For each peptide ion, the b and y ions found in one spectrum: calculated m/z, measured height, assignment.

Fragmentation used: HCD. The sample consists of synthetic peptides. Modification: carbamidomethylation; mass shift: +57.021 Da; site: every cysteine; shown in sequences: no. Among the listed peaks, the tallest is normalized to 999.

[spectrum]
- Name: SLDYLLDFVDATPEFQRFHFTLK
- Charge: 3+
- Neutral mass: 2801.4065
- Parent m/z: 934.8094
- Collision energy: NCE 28
  Peak m/z   Relative Annotation
   147.113         41         y1
   201.123        208         b2
   316.150        530         b3
   479.214        271         b4
   592.298        238         b5
   705.382         90         b6
   725.385        124      y11^2
   811.428        256      y13^2
   820.409         65         b7
   868.941        279      y14^2
   918.476        445      y15^2
   992.010        381      y16^2
  1049.523        970      y17^2
  1106.065        999      y18^2
  1162.607        402      y19^2
  1244.139        156      y20^2
  1301.652        316      y21^2
  1449.764        114        y11

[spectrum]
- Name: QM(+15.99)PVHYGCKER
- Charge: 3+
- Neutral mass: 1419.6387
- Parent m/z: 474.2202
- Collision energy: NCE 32
  Peak m/z   Relative Annotation
   175.119        234         y1
   276.101         90         b2
   296.647         44       y4^2
   304.162         26         y2
   325.158         26       y5^2
   406.690        285       y6^2
   432.257         82         y3
   475.219        881       y7^2
   524.753        195       y8^2
   573.280        999       y9^2
   592.287        112         y4
   646.797         39      y10^2
   649.309        504         y5
   812.372        508         y6
   949.431        162         y7

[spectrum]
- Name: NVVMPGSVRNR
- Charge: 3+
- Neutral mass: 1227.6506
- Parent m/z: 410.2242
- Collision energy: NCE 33
  Peak m/z   Relative Annotation
   175.119        110         y1
   214.119        107         b2
   272.669          6       y4^2
   289.162         18         y2
   313.187         31         b3
   316.185          6       y5^2
   344.696         31       y6^2
   393.222        999       y7^2
   444.228          2         b4
   445.263          4         y3
   458.743        480       y8^2
   508.277        520       y9^2
   544.331          3         y4
   557.811         37      y10^2
   631.363         10         y5
   688.385         26         y6
   785.438        132         y7
   916.478          5         y8

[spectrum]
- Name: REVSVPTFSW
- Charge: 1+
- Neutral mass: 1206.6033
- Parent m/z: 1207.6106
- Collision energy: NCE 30
  Peak m/z   Relative Annotation
   205.097         81         y1
   286.151        183         b2
   292.129         94         y2
   385.219        162         b3
   439.198         88         y3
   472.251        321         b4
   571.320        607         b5
   637.298        999         y5
   668.373         26         b6
   736.366         79         y6
   769.420        116         b7
   916.489        128         b8
  1003.521        389         b9

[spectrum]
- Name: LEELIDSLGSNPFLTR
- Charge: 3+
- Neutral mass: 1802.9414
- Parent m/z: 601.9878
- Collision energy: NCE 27
  Peak m/z   Relative Annotation
   175.119         49         y1
   243.134        315         b2
   276.167         94         y2
   317.190        401       y5^2
   372.177        267         b3
   374.211         56       y6^2
   389.251        136         y3
   485.261        184         b4
   536.319        112         y4
   598.345         98         b5
   633.372        999         y5
   713.372        103         b6
   747.415        143         y6
   800.404        131         b7
   834.447        124         y7
   891.468        501         y8

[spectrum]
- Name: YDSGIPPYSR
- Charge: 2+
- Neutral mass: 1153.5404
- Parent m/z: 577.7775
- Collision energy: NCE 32
  Peak m/z   Relative Annotation
   175.119         32         y1
   262.151          8         y2
   279.098         99         b2
   310.164        117       y5^2
   366.130         24         b3
   423.151         56         b4
   425.214          7         y3
   522.267         62         y4
   536.235         22         b5
   619.320        999         y5
   732.404         23         y6
   789.425         50         y7
   876.457        143         y8
   991.484         40         y9

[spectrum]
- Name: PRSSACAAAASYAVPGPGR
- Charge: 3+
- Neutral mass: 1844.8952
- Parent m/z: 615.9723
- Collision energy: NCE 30
  Peak m/z   Relative Annotation
   175.119         76         y1
   242.137        155       y5^2
   329.193         31         y3
   365.669        130       b7^2
   386.215         73         y4
   401.187        184       b8^2
   436.706        177       b9^2
   472.224         99      b10^2
   483.267        999         y5
   515.740         56      b11^2
   582.336        167         y6
   597.272         38      b12^2
   653.373        259         y7
   730.330         95         b7
   753.362         38      y16^2
   801.367        151         b8
   816.436        140         y8
   872.404         95         b9
   903.468        144         y9
   943.441         81        b10
   974.505         72        y10
  1030.474         75        b11